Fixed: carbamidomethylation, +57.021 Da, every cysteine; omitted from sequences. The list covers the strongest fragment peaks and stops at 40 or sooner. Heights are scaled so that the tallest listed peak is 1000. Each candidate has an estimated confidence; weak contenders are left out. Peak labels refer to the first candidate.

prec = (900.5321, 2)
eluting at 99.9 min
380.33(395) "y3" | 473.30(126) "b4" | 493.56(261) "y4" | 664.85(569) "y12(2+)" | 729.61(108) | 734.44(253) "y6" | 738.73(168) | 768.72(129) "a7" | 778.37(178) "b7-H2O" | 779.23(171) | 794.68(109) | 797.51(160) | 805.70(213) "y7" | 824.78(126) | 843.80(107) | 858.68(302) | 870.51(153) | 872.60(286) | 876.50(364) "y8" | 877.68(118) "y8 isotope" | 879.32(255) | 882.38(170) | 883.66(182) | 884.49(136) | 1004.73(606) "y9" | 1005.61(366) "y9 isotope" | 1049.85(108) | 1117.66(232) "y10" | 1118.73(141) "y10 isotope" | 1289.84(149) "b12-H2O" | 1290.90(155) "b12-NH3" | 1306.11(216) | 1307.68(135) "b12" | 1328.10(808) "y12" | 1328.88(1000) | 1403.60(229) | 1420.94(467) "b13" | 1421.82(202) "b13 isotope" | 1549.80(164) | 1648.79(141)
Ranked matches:
1. ETLEPLIQAAQLLQVK[+6.0201] 99%
PTMs: a heavy SILAC label on K16
Monoisotopic mass: 1799.0500 Da
Precursor mass error: -0.2 ppm
Explained intensity: 58%
Cleavages seen: 8 of 15
From protein: Unconventional myosin-Va (Myo5a, Q99104)
Location: 1740-1755
Protein's organism: Mus musculus
Observed mass: 1799.050 Da
Order taken from the database: E1-E4, P5-L6, Q11-L12, Q14-K16

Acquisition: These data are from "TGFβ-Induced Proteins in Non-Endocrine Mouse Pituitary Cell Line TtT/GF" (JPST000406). Organism: Mus musculus. Experimental condition: strain: TtT/GF; material: cultured cells; silac mix: vehicle (light) and SB431542 TGFβ receptor I inhibitor (heavy); fraction: fraction 4. The proteins were cleaved with trypsin. Measurements were performed with LTQ Orbitrap as the instrument. MS2 resolution: low (0.5 m/z tolerance).